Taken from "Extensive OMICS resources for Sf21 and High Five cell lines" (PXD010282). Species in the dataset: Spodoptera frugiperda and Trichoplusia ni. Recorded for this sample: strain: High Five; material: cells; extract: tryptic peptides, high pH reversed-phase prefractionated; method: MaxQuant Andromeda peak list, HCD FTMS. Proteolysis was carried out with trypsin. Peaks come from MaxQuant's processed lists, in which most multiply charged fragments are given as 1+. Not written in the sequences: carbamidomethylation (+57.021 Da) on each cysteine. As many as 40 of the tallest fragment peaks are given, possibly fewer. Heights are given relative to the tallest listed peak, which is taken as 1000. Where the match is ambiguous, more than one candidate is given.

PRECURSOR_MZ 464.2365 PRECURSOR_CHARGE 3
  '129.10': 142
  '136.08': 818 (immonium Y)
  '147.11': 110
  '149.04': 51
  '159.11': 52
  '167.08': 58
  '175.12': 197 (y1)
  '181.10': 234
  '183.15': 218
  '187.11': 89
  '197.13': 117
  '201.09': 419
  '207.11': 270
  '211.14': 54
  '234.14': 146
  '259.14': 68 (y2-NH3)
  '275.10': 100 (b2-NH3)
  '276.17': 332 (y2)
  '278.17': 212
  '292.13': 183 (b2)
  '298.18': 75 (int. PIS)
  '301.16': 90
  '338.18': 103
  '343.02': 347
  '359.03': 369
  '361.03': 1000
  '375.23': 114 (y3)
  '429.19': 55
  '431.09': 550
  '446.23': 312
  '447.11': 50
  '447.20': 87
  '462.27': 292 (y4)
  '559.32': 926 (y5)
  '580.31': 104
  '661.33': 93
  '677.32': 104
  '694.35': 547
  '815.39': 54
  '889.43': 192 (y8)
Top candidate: YQPISENPSVTR [secure, 99%]
PTMs: none | Molecular formula: C60H95N17O21 | Calculated monoisotopic mass: 1389.6888 Da | Explained intensity: 35% | Cleavages seen: 7 of 11 | Observed mass: 1389.688 Da | Order not shown by the fragments: Y1-Q2, P3-I4, S5-N7